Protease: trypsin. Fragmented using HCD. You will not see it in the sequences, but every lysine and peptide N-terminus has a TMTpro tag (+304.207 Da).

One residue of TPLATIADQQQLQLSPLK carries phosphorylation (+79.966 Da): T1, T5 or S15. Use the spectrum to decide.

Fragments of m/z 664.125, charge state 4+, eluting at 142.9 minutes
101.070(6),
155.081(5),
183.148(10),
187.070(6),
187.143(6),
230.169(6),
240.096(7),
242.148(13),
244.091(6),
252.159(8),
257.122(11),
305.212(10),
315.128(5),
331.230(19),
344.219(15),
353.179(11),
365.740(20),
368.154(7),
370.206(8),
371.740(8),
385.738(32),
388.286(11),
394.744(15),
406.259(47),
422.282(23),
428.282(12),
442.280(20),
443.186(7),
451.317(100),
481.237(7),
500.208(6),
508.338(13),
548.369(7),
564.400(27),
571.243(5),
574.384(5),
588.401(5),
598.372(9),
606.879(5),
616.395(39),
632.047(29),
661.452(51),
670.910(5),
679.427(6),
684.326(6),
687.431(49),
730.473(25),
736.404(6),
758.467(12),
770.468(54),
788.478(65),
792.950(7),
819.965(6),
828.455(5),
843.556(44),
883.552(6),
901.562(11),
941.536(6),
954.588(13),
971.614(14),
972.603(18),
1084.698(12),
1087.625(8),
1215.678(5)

b5 at 788.478, b6 at 901.562 and b8 at 1087.625 will fit S15 but will not fit T5. The evidence from b1 at 406.259, b4 at 687.431 and b5 at 788.478 fits S15 and not T1. Answer: S15 (TPLATIADQQQLQLS[+79.9663]PLK).

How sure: 99%
Peak assignments: 451.317 = y1 | 564.400 = y2 | 661.452 = y3 | 331.230 = y3^2 | 828.455 = y4 | 941.536 = y5 | 406.259 = b1 | 616.395 = b3 | 687.431 = b4 | 788.478 = b5 | 901.562 = b6 | 972.603 = b7 | 1087.625 = b8 | 1215.678 = b9 | 730.473 = y4-H3PO4 | 365.740 = y4-H3PO4^2 | 843.556 = y5-H3PO4 | 422.282 = y5-H3PO4^2 | 971.614 = y6-H3PO4 | 1084.698 = y7-H3PO4 | 606.879 = y8-H3PO4^2 | 670.910 = y9-H3PO4^2 | 770.468 = b5-H2O | 883.552 = b6-H2O | 954.588 = b7-H2O | 588.401 = a3 | 187.070 = int(AD) | 242.148 = int(QL) | 244.091 = int(DQ) | 257.122 = int(QQ) | 315.128 = int(ADQ) | 370.206 = int(QQL) | 443.186 = int(ADQQ) | 500.208 = int(DQQQ) | 101.070 = immonium Q | 305.212 = cleaved tag